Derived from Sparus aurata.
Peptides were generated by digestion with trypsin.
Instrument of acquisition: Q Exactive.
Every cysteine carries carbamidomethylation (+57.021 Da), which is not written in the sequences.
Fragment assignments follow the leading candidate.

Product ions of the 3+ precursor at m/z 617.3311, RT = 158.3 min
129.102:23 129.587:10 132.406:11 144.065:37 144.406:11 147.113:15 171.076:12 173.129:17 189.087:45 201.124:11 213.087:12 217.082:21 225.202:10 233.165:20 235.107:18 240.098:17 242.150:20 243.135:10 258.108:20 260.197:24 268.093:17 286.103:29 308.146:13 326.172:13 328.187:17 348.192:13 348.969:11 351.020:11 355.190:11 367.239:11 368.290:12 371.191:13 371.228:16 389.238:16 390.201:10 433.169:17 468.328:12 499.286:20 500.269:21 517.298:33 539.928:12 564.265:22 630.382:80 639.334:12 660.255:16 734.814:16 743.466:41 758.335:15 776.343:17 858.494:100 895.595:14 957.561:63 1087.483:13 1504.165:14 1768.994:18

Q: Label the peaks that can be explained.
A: 147.113 y1 +K, 260.197 y2 +L, 389.238 y3 +E, 517.298 y4 +Q, 630.382 y5 +I, 743.466 y6 +I, 858.494 y7 +D, 957.561 y8 +V, 217.082 b2 +DT, 564.265 b5 +SFL, 129.102 y1-H2O, 371.228 y3-H2O, 499.286 y4-H2O, 500.269 y4-NH3, 286.103 b3-H2O, 433.169 b4-H2O, 776.343 b7-H2O, 189.087 a2, 173.129 int(TV-CO), 201.124 int(TV), 235.107 int(SF), 240.098 int(QE-H2O), 242.150 int(IQ), 243.135 int(LE), 258.108 int(QE), 328.187 int(VDI), 348.192 int(SFL), 371.191 int(IQE), 390.201 int(FLE)

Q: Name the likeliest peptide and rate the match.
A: DTSFLETVVDIIQELK 0.99

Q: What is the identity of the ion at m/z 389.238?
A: m/z 389.238 is assigned as y3, that is, the last 3 residues (ELK), charge 1+.

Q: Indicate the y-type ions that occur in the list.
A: y1, y2, y3, y4, y5, y6, y7 and y8.

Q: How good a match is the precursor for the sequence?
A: m/z calculated: 617.3313. Resulting error: -0.3 ppm.

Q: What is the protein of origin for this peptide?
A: Pyridoxal kinase (PDXK, A0A671XFZ4), residues 96 to 111.